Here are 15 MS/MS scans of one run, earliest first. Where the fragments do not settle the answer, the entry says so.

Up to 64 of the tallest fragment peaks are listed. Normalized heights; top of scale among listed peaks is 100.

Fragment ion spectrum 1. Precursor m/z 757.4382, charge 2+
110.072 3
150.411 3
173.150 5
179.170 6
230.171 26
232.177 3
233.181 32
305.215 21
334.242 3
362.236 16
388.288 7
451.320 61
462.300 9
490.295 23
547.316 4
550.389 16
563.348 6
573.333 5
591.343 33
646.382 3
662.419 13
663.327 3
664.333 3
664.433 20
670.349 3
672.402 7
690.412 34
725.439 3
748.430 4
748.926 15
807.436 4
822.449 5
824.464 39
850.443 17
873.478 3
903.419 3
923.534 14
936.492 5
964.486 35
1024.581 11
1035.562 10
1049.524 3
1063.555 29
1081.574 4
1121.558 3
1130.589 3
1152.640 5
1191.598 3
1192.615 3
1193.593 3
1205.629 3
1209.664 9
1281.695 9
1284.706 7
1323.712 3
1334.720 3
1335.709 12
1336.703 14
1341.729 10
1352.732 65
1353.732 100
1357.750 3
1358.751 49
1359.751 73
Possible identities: {"[TMTpro]-GQTVC[Carbamidomethyl]NVK[TMTpro]": "99%"}
Mods: a TMTpro tag on the N-terminus, carbamidomethylation on C5 and a TMTpro tag on K8; Chemical formula: C52[13C]14H114N14[15N]4O19S; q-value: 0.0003; Source protein: Nuclear pore complex protein Nup205 (NUP205, Q92621)
Peak identities:
451.32 → y1
550.39 → y2
664.43 → y3
824.46 → y4
923.53 → y5
1024.58 → y6
1152.64 → y7
362.24 → b1
490.30 → b2
591.34 → b3
690.41 → b4
850.44 → b5
964.49 → b6
1063.56 → b7
807.44 → y4-17
573.33 → b3-18
672.40 → b4-18
334.24 → a1
462.30 → a2
563.35 → a3
662.42 → a4
822.45 → a5
936.49 → a6
1035.56 → a7
748.43 → precursor-18^2
748.93 → precursor-17^2
305.22 → whole tag

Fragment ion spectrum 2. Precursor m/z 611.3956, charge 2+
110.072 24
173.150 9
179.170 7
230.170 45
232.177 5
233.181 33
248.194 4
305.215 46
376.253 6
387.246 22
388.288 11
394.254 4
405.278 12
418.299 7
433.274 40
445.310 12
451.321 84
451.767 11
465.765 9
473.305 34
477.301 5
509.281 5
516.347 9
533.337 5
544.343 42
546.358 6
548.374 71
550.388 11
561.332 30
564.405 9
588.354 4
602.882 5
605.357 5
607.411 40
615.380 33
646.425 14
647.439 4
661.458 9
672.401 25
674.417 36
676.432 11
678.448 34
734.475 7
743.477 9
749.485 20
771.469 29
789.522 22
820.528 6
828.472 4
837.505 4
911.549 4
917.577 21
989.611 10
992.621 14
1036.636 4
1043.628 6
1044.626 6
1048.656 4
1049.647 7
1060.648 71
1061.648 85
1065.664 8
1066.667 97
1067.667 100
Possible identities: {"[TMTpro]-PAAAGVK[TMTpro]": "90%"}
Mods: a TMTpro tag on the N-terminus and a TMTpro tag on K7; Chemical formula: C43[13C]14H98N10[15N]4O14
Peak identities:
451.32 → y1
550.39 → y2
607.41 → y3
678.45 → y4
749.49 → y5
820.53 → y6
473.31 → b2
544.34 → b3
615.38 → b4
672.40 → b5
771.47 → b6
445.31 → a2
516.35 → a3
743.48 → a6
602.88 → precursor-17^2
305.22 → whole tag

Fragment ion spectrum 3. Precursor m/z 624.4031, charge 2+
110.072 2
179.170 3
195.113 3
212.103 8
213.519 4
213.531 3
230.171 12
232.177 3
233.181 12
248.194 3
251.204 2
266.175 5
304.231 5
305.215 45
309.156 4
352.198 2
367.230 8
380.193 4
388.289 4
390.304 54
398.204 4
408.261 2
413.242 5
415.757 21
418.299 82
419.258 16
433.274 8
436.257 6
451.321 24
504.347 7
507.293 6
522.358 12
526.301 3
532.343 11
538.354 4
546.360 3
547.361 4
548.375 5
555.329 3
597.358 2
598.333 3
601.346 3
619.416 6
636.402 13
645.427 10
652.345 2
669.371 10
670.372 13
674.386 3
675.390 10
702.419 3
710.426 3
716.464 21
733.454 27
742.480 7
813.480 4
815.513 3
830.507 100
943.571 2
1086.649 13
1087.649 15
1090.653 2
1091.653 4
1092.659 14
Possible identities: {"[TMTpro]-LGGPAPK[TMTpro]": "40%", "anything else": "60%"}
Peak identities:
451.32 → y1
548.38 → y2
619.42 → y3
716.46 → y4
830.51 → y6
415.76 → y6^2
418.30 → b1
532.34 → b3
813.48 → y6-17
390.30 → a1
504.35 → a3
212.10 → int GGP
305.22 → whole tag

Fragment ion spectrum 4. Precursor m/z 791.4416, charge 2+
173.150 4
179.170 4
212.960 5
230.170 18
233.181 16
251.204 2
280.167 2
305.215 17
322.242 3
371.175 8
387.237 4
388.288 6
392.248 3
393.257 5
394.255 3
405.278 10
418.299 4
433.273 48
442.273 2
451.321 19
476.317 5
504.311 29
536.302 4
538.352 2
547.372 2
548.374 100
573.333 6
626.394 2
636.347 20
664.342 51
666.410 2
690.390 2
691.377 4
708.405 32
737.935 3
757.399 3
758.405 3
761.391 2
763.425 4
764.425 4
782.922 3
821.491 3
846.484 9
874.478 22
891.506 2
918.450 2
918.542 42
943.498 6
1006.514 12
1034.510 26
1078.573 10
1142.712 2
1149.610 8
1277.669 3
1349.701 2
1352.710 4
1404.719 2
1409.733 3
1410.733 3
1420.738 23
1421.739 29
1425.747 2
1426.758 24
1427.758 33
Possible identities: {"[TMTpro]-QAC[Carbamidomethyl]PLC[Carbamidomethyl]PK[TMTpro]": "99%"}
Mods: a TMTpro tag on the N-terminus, carbamidomethylation on C3, carbamidomethylation on C6 and a TMTpro tag on K8; Chemical formula: C56[13C]14H118N14[15N]4O18S2; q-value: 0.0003; Source protein: tRNA (guanine(27)-N(2))-dimethyltransferase (TRMT1L, Q7Z2T5)
Peak identities:
451.32 → y1
548.37 → y2
708.41 → y3
821.49 → y4
918.54 → y5
1078.57 → y6
1149.61 → y7
433.27 → b1
504.31 → b2
664.34 → b3
761.39 → b4
874.48 → b5
1034.51 → b6
690.39 → y3-18
691.38 → y3-17
405.28 → a1
476.32 → a2
636.35 → a3
846.48 → a5
1006.51 → a6
782.92 → precursor-17^2
371.18 → int C[Carbamidomethyl]PL
305.22 → whole tag

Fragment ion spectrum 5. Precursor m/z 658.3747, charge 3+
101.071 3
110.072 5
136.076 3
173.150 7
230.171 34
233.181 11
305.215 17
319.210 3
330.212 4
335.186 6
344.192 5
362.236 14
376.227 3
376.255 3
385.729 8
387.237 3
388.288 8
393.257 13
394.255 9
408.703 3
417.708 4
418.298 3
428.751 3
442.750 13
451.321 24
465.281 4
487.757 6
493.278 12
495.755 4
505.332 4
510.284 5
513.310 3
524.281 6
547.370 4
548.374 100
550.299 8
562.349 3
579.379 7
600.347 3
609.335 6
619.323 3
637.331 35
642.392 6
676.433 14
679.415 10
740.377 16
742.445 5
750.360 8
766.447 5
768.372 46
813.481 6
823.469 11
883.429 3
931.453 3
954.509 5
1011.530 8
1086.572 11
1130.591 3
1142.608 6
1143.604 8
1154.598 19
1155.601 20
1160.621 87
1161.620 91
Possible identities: {"[TMTpro]-ISHQNYIAYQK[TMTpro]": "98%"}
Mods: a TMTpro tag on the N-terminus and a TMTpro tag on K11; Chemical formula: C78[13C]14H143N19[15N]4O24; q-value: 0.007; Source protein: Ubiquitin carboxyl-terminal hydrolase 48 (USP48, Q86UV5)
Peak identities:
451.32 → y1
579.38 → y2
742.45 → y3
813.48 → y4
418.30 → b1
505.33 → b2
642.39 → b3
385.73 → b4^2
442.75 → b5^2
524.28 → b6^2
562.35 → y2-17
1143.60 → b7-17
101.07 → Imm-Q
110.07 → Imm-H
136.08 → Imm-Y
305.22 → whole tag

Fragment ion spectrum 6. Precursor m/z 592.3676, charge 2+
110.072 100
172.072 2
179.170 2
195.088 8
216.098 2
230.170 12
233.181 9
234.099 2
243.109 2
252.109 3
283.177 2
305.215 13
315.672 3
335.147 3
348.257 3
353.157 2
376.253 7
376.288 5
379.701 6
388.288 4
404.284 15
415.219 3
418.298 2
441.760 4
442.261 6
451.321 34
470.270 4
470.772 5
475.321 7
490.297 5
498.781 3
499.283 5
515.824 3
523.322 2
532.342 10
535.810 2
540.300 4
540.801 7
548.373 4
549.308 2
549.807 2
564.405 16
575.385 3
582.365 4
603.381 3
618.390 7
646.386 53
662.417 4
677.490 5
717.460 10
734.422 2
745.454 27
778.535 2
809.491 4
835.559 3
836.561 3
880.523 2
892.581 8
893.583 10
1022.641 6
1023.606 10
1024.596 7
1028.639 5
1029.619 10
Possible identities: unidentified

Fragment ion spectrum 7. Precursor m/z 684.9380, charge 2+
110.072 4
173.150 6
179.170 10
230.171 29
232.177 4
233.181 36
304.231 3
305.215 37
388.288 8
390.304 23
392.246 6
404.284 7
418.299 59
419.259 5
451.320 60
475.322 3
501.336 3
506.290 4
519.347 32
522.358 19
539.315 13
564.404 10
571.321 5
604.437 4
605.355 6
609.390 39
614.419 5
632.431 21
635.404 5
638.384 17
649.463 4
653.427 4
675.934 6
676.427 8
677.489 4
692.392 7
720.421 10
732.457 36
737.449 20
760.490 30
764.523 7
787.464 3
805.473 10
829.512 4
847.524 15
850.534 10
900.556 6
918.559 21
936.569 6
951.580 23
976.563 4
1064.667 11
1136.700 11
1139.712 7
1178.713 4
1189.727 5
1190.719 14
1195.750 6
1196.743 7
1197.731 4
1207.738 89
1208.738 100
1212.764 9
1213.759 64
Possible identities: {"[TMTpro]-LTLQSAK[TMTpro]": "95%"}
Mods: a TMTpro tag on the N-terminus and a TMTpro tag on K7; Chemical formula: C49[13C]14H111N11[15N]4O17; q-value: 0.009; Source protein: Merlin (NF2, P35240)
Peak identities:
451.32 → y1
522.36 → y2
609.39 → y3
737.45 → y4
850.53 → y5
951.58 → y6
418.30 → b1
519.35 → b2
632.43 → b3
760.49 → b4
847.52 → b5
918.56 → b6
720.42 → y4-17
501.34 → b2-18
614.42 → b3-18
829.51 → b5-18
900.56 → b6-18
390.30 → a1
604.44 → a3
675.93 → precursor-18^2
676.43 → precursor-17^2
305.22 → whole tag

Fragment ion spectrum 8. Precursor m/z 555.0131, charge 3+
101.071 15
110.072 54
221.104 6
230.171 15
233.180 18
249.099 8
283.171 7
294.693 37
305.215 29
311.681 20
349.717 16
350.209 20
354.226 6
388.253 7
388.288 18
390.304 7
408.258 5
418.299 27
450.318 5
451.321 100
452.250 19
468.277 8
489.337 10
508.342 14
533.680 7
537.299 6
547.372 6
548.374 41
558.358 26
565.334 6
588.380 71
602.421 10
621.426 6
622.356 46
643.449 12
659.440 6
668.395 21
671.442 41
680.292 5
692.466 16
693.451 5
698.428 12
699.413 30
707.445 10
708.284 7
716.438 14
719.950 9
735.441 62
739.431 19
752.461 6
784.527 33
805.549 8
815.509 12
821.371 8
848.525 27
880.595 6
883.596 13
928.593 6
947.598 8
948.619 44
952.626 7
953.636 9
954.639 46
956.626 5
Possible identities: {"[TMTpro]-M[Oxidation]LGILVQHK[TMTpro]": "99%"}
Mods: a TMTpro tag on the N-terminus, oxidation on M1 and a TMTpro tag on K9; Chemical formula: C63[13C]14H133N15[15N]4O18S; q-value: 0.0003; Source protein: D-glutamate cyclase, mitochondrial (DGLUCY, Q7Z3D6)
Peak identities:
451.32 → y1
588.38 → y2
294.69 → y2^2
716.44 → y3
815.51 → y4
408.26 → y4^2
928.59 → y5
452.25 → b1
565.33 → b2
622.36 → b3
735.44 → b4
848.53 → b5
947.60 → b6
698.43 → y3-18
699.41 → y3-17
350.21 → y3-17^2
558.36 → b3-64
671.44 → b4-64
784.53 → b5-64
883.60 → b6-64
707.45 → a4
533.68 → precursor-64^3
101.07 → Imm-Q
110.07 → Imm-H
305.22 → whole tag

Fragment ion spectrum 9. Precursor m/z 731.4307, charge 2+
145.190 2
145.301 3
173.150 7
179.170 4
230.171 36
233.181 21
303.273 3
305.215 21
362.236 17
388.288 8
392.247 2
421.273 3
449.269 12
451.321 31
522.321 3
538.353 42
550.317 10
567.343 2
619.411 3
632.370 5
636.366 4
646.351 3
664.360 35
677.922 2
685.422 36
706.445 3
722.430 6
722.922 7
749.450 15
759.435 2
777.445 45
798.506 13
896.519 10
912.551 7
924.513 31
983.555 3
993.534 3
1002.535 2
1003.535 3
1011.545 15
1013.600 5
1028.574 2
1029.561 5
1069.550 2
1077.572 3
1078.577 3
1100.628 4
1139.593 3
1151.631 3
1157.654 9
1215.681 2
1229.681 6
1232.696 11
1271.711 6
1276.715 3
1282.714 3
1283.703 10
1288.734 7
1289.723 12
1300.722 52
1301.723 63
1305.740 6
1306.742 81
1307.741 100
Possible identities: {"[TMTpro]-GSTNLFSK[TMTpro]": "99%"}
Mods: a TMTpro tag on the N-terminus and a TMTpro tag on K8; Chemical formula: C53[13C]14H110N12[15N]4O19; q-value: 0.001; Source protein: MAP/microtubule affinity-regulating kinase 3 (MARK3, P27448)
Peak identities:
451.32 → y1
538.35 → y2
685.42 → y3
798.51 → y4
912.55 → y5
1013.60 → y6
1100.63 → y7
362.24 → b1
449.27 → b2
550.32 → b3
664.36 → b4
777.45 → b5
924.51 → b6
1011.55 → b7
646.35 → b4-18
759.44 → b5-18
993.53 → b7-18
421.27 → a2
522.32 → a3
636.37 → a4
749.45 → a5
896.52 → a6
983.56 → a7
722.43 → precursor-18^2
722.92 → precursor-17^2
305.22 → whole tag

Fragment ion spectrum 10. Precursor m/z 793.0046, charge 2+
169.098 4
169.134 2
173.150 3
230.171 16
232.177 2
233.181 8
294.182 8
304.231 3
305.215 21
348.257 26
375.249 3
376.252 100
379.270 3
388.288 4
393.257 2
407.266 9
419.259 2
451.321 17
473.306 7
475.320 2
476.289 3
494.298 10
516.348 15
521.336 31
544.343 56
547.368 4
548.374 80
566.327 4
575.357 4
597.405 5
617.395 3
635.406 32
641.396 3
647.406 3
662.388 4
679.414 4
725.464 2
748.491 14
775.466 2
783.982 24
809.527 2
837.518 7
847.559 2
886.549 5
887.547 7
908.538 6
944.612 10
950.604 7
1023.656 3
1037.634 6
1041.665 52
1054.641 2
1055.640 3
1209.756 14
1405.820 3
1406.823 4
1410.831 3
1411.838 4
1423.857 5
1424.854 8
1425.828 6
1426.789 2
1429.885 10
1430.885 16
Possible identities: {"[TMTpro]-APAPPVLSPK[TMTpro]": "99%"}
Mods: a TMTpro tag on the N-terminus and a TMTpro tag on K10; Chemical formula: C62[13C]14H127N13[15N]4O18; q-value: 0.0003; Source protein: EH domain-binding protein 1 (EHBP1, Q8NDI1)
Peak identities:
451.32 → y1
548.37 → y2
635.41 → y3
748.49 → y4
847.56 → y5
944.61 → y6
1041.67 → y7
521.34 → y7^2
1209.76 → y9
376.25 → b1
473.31 → b2
544.34 → b3
641.40 → b4
837.52 → b6
950.60 → b7
1037.63 → b8
617.40 → y3-18
1023.66 → y7-18
348.26 → a1
516.35 → a3
809.53 → a6
169.10 → int PA
294.18 → int PPV
407.27 → int PPVL
494.30 → int PPVLS
575.36 → int PAPPVL
305.22 → whole tag

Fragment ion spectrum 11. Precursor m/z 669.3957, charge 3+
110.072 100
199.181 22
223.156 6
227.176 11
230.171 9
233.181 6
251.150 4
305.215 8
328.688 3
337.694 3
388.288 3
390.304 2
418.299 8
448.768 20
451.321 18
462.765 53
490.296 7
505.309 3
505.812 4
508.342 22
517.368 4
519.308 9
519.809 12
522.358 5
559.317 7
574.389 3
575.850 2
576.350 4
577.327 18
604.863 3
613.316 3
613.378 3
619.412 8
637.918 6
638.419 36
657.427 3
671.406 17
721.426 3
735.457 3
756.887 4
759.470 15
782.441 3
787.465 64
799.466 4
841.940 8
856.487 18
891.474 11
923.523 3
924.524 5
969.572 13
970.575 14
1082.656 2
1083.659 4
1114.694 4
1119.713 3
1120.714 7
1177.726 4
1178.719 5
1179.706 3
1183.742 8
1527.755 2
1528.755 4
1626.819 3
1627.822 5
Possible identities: {"[TMTpro]-GQSPLHILGQYGK[TMTpro]": "99%"}
Mods: a TMTpro tag on the N-terminus and a TMTpro tag on K13; Chemical formula: C79[13C]14H150N20[15N]4O24; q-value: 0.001; Source protein: Rabankyrin-5 (ANKFY1, Q9P2R3)
Peak identities:
451.32 → y1
508.34 → y2
671.41 → y3
799.47 → y4
856.49 → y5
969.57 → y6
1082.66 → y7
490.30 → b2
577.33 → b3
787.47 → b5
924.52 → b6
462.77 → b6^2
519.31 → b7^2
575.85 → b8^2
782.44 → y4-17
559.32 → b3-18
759.47 → a5
199.18 → int IL-28
223.16 → int LH-28
227.18 → int IL
251.15 → int LH
110.07 → Imm-H
305.22 → whole tag
519.81 → b7^2 13C
970.58 → y6 13C

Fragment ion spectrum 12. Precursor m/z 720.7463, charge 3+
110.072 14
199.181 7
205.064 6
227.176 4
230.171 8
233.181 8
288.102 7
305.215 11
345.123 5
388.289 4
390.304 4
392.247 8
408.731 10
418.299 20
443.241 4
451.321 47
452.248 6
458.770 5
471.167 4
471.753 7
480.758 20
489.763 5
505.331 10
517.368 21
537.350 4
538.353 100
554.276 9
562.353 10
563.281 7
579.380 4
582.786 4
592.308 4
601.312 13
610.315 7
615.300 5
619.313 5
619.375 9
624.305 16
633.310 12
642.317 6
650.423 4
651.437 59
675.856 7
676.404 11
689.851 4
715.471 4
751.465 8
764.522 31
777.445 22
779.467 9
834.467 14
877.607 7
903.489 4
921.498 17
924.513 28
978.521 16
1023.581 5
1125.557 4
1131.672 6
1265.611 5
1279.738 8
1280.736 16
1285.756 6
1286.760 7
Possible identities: no confident match

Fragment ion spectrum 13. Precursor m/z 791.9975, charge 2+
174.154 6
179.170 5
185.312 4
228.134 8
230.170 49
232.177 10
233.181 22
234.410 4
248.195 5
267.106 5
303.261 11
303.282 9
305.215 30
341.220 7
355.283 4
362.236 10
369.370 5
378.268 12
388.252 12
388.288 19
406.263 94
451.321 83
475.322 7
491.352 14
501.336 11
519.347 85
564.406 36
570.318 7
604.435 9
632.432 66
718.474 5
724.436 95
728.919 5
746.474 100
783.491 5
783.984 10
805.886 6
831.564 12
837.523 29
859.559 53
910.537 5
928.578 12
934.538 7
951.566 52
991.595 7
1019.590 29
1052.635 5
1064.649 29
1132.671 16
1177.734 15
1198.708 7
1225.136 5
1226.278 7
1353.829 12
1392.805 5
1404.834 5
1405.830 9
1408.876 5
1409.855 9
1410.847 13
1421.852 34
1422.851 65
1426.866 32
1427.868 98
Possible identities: {"[TMTpro]-TLLNLC[Carbamidomethyl]LK[TMTpro]": "60%", "[TMTpro]-TLLLNC[Carbamidomethyl]LK[TMTpro]": "15%", "anything else": "25%"}
Peak identities, taking the likeliest candidate:
451.32 → y1
564.41 → y2
724.44 → y3
837.52 → y4
951.57 → y5
1064.65 → y6
1177.73 → y7
406.26 → b1
519.35 → b2
632.43 → b3
746.47 → b4
859.56 → b5
1019.59 → b6
1132.67 → b7
934.54 → y5-17
501.34 → b2-18
378.27 → a1
491.35 → a2
604.44 → a3
718.47 → a4
831.56 → a5
991.60 → a6
783.49 → precursor-17^2
228.13 → int LN
341.22 → int LLN
305.22 → whole tag

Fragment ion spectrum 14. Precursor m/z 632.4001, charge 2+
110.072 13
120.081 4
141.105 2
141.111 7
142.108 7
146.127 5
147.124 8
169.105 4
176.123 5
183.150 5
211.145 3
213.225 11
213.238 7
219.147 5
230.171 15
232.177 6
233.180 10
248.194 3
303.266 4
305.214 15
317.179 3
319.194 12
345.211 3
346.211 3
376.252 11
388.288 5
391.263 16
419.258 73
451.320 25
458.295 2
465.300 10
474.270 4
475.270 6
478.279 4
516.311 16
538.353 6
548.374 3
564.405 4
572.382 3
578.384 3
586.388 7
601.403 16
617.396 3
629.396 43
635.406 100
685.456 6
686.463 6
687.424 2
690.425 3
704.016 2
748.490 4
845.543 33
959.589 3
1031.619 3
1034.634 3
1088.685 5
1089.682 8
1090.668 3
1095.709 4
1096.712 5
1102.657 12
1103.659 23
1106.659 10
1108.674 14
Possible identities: none found

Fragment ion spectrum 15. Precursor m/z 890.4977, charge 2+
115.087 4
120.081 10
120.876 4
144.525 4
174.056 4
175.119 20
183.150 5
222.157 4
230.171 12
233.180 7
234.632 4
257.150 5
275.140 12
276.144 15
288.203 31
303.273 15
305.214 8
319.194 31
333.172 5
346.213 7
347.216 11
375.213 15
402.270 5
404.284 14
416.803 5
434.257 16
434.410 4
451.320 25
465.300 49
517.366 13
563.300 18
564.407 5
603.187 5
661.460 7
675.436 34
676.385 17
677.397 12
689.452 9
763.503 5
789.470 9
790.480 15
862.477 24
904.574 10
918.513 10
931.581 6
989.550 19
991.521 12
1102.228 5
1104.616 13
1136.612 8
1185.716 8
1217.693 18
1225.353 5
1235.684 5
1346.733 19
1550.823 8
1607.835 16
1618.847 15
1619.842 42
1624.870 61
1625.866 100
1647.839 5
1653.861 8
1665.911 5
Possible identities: {"[TMTpro]-EEIIEAFVQELR": "99%"}
Mods: a TMTpro tag on the N-terminus; Chemical formula: C74[13C]7H131N17[15N]2O25; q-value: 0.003; Source protein: Vasodilator-stimulated phosphoprotein (VASP, P50552)
Peak identities:
175.12 → y1
288.20 → y2
862.48 → y7
991.52 → y8
1104.62 → y9
1217.69 → y10
1346.73 → y11
434.26 → b1
563.30 → b2
676.39 → b3
789.47 → b4
918.51 → b5
989.55 → b6
1136.61 → b7
1235.68 → b8
120.08 → Imm-F
305.21 → whole tag

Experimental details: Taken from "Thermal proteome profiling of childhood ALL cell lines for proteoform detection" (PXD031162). Sample organism: Homo sapiens. Conditions of this sample: material: cells; health: childhood B cell precursor acute lymphoblastic leukemia; extract: soluble protein after heat treatment; fraction: 57. The sample was digested using trypsin. Peptides were fragmented with HCD and the spectra were recorded on Q Exactive HF.